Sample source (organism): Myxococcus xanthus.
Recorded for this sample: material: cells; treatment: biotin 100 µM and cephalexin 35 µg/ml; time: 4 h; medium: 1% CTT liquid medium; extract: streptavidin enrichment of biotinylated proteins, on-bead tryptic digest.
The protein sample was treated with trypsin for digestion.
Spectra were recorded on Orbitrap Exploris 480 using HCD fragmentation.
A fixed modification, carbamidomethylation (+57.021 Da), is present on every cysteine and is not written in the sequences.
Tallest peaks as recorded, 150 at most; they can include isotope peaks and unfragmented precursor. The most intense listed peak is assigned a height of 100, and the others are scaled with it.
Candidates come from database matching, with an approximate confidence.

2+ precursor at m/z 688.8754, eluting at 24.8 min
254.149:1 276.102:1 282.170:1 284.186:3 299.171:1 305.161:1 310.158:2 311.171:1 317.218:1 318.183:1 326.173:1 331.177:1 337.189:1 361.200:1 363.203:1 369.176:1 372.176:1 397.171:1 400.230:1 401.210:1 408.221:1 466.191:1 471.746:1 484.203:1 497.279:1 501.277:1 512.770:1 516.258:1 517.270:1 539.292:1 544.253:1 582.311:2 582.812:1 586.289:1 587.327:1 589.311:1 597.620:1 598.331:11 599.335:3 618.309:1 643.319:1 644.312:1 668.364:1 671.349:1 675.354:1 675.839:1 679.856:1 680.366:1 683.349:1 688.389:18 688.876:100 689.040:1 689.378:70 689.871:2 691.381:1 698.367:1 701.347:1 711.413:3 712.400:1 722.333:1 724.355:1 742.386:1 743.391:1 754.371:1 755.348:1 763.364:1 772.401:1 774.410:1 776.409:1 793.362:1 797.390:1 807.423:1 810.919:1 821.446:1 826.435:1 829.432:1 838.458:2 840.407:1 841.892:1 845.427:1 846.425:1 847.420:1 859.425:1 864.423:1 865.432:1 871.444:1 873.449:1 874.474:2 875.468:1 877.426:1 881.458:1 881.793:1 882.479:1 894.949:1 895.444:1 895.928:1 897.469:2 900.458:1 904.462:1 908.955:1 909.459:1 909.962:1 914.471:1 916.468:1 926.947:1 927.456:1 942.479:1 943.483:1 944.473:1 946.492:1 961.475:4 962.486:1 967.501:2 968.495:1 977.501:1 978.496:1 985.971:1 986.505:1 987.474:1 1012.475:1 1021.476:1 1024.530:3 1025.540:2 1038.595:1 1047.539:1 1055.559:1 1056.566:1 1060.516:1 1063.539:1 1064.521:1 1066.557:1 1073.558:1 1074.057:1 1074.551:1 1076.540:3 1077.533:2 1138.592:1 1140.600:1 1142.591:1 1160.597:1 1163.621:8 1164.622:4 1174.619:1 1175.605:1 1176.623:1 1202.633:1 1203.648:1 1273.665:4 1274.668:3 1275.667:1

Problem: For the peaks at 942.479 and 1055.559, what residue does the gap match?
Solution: The gap amounts to 113.080; the matching residue is leucine or isoleucine (L/I) at residue mass 113.084.

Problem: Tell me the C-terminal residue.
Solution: Arginine (R).

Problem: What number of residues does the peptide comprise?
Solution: 12 residues long.

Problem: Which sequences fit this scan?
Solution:
- GRPVEFGQALFR, 0.99

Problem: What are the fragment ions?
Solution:
y6	691.381
y7	838.458
y8	967.501
y9	1066.557
y10	1163.621
y10²⁺	582.311
b5	539.292
b7	743.391
b8	871.444
b9	942.479
b9²⁺	471.746
b10	1055.559
b11	1202.633
y2-NH3	305.161
y7-NH3	821.446
b6-H2O	668.364
p-NH3²⁺	680.366
p²⁺	688.876
y10²⁺ isotope	582.812
p²⁺ isotope	689.378
b9 isotope	943.483
b10 isotope	1056.566
y10 isotope	1164.622

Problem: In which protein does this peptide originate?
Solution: Biotin carboxyl carrier protein of acetyl-CoA carboxylase (BHS09_28860, A0AAE6KUQ6), residues 184 to 195; it is shared, with other genes numbering 1.

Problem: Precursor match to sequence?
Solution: +0.1 ppm, based on a calculated m/z of 688.8753.

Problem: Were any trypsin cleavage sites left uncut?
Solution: No.

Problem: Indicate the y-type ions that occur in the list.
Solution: y6, y7, y8, y9 and y10.